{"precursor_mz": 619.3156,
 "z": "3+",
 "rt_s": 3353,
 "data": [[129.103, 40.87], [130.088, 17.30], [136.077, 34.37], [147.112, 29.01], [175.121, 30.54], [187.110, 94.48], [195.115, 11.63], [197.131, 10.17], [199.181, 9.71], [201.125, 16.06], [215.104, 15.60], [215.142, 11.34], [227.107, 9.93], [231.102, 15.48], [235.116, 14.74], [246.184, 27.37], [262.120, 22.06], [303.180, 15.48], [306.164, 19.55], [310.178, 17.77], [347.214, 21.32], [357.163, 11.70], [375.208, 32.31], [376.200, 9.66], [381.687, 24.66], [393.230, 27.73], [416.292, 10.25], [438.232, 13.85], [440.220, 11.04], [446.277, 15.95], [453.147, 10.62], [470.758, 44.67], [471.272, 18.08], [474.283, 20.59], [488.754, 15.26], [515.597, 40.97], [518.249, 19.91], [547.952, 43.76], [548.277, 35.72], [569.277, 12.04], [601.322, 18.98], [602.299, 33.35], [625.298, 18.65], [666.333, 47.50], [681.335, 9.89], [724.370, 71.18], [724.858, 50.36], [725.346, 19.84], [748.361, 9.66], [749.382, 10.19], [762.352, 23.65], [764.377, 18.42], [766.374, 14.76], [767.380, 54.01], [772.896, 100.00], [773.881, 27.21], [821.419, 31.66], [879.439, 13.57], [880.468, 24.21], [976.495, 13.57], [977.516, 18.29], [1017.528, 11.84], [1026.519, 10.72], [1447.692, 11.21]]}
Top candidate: DVPPPGFEHITPMQYK
Est. probability: 0.99
Mods: none | Molecular formula: C86H126N20O24S | Calculated monoisotopic mass: 1854.8975 Da | Cleavages seen: 11 of 15 | Protein: Splicing factor U2AF 65 kDa subunit (U2AF2, P26368) | Residues: 93-108 | Species: Homo sapiens | Order taken from the database: D1-V2, P5-E8
Annotated peaks: 147.112 y1, 310.178 y2, 438.232 y3, 569.277 y4, 666.333 y5, 767.380 y6, 880.468 y7, 1017.528 y8, 1447.692 y12, 724.370 y12++, 772.896 y13++, 515.597 y13+++, 821.419 y14++, 215.104 b2, 773.881 b14++, 129.103 y1-H2O, 130.088 y1-NH3, 749.382 y6-H2O, 764.377 y13-NH3++, 187.110 a2, 357.163 int. PMQ, 625.298 int. PPPGFE, 681.335 int. PGFEHI, 136.077 imm Y

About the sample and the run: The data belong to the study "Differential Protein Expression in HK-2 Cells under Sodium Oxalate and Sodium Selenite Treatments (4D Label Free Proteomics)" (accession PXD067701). Material from Homo sapiens was analysed. Human proximal tubular HK-2 cells were exposed to sodium oxalate (with sodium selenite also studied) to investigate oxalate-induced injury and ferroptosis by label-free proteomics. These runs hold untreated HK-2 cells and sodium oxalate-treated cells, three replicates each. The sample: strain: HK-2; material: cells; treatment: sodium oxalate. Digestion protease: trypsin. Fragmentation by HCD; spectra measured on Q Exactive.